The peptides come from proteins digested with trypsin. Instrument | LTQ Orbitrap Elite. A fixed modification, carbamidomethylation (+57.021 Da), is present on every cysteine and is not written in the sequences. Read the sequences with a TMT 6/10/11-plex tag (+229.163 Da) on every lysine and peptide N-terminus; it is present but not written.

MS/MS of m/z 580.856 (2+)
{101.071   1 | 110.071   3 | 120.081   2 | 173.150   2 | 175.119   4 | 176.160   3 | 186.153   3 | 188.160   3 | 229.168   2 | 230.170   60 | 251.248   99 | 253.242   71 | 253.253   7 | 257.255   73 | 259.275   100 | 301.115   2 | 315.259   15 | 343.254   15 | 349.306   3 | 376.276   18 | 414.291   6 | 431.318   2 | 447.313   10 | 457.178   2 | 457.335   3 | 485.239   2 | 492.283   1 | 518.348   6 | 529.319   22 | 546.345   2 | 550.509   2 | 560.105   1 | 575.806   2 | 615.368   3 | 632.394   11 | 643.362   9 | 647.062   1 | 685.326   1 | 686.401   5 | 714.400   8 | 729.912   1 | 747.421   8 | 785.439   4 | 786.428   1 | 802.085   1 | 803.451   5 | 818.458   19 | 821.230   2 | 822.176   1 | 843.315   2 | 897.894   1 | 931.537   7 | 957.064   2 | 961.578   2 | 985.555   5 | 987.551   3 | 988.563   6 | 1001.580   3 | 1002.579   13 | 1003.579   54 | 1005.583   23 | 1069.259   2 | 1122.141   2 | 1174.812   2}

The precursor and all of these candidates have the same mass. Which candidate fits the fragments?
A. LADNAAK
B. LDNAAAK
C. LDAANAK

The answer is LADNAAK, option A.

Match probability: 99%
Labelled peaks:
m/z 376.276: y1
m/z 447.313: y2
m/z 518.348: y3
m/z 632.394: y4
m/z 747.421: y5
m/z 818.458: y6
m/z 343.254: b1
m/z 414.291: b2
m/z 529.319: b3
m/z 643.362: b4
m/z 714.400: b5
m/z 785.439: b6
m/z 615.368: y4-NH3
m/z 315.259: a1
m/z 686.401: a5
m/z 301.115: int(ADN)
m/z 230.170: cleaved tag